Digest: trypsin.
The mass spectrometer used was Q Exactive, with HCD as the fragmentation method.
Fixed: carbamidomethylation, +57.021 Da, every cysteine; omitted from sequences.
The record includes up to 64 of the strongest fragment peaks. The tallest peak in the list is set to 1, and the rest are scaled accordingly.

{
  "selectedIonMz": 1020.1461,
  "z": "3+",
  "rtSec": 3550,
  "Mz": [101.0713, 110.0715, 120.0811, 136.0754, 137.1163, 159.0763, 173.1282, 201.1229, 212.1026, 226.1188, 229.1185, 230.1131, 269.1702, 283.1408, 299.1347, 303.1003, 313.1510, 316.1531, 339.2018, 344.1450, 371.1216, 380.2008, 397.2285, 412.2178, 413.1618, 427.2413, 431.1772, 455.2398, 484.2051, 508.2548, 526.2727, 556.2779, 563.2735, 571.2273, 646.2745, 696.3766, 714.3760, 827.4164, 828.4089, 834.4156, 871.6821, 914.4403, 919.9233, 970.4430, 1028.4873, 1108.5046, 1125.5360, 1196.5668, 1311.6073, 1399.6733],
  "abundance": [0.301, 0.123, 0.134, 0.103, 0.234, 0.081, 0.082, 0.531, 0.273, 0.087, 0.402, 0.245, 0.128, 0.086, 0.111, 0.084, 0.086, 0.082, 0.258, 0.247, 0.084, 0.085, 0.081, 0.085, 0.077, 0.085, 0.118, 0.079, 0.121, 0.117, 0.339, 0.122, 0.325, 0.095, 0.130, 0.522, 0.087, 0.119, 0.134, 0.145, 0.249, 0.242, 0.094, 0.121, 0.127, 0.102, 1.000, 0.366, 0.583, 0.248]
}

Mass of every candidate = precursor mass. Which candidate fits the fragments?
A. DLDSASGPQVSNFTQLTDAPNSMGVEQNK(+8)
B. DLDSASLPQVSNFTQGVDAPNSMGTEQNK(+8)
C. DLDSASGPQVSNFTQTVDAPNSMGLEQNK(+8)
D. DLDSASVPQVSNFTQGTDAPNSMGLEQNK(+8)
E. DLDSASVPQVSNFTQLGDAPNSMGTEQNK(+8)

DLDSASGPQVSNFTQTVDAPNSMGLEQNK(+8), labeled C.

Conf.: 99%
What each peak is: {"101.0713": "imm Q", "120.0811": "imm F", "137.1163": "y1-H2O", "159.0763": "internal SA", "201.1229": "a2", "212.1026": "internal PN", "226.1188": "internal PQ", "229.1185": "b2", "230.1131": "internal TQ", "269.1702": "y2", "283.1408": "internal GPQ", "299.1347": "internal PNS", "313.1510": "internal ASGP", "316.1531": "a3", "344.1450": "b3", "380.2008": "y3-NH3", "397.2285": "y3", "412.2178": "internal PQVS", "413.1618": "b4-H2O", "431.1772": "b4", "484.2051": "b5-H2O", "508.2548": "y4-H2O", "526.2727": "y4", "563.2735": "y10++", "571.2273": "b6-H2O", "646.2745": "b7", "696.3766": "y6", "827.4164": "y7", "914.4403": "y8", "970.4430": "b10", "1028.4873": "y9", "1108.5046": "y10-NH3", "1125.5360": "y10", "1196.5668": "y11", "1311.6073": "y12"}